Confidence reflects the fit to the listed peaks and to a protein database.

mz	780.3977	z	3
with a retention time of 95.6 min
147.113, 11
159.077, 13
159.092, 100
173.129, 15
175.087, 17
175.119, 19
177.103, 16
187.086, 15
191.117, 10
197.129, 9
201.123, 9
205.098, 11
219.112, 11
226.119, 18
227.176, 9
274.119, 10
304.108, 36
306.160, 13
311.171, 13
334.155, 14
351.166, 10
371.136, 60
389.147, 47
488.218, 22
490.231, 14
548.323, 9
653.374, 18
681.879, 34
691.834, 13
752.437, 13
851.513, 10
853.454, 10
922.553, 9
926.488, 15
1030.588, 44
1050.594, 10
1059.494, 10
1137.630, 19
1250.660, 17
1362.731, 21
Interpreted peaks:
* 159.092 = W immonium
* 175.119 = y1
* 177.103 = internal-FG-CO
* 205.098 = internal-FG
* 226.119 = internal-PQ
* 274.119 = internal-SW
* 371.136 = b3-H2O
* 389.147 = b3
* 488.218 = b4
* 653.374 = y5
* 681.879 = y13²⁺
* 752.437 = y6
* 851.513 = y7
* 922.553 = y8
* 926.488 = y18²⁺
* 1050.594 = y10
* 1137.630 = y11
* 1362.731 = y13
Proposed sequence: DSWVFGGIDPQSGAAVVHEIVR
Confidence in the match: very likely
Formula: C105H159N29O32; Theoretical neutral mass: 2338.1706 Da; Mass error: +0.3 ppm; Measured neutral mass: 2338.171 Da; Order taken from the database: D1-W3, F5-D9, P10-Q11, G13-A14, H18-V21

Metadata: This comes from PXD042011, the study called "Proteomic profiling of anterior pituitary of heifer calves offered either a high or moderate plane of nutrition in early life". The analysed material came from Bos taurus. Sample details: material: anterior pituitary; time: 21 weeks of age. Digestion protease: trypsin. The instrument in this experiment was Q Exactive HF; ions were fragmented by HCD.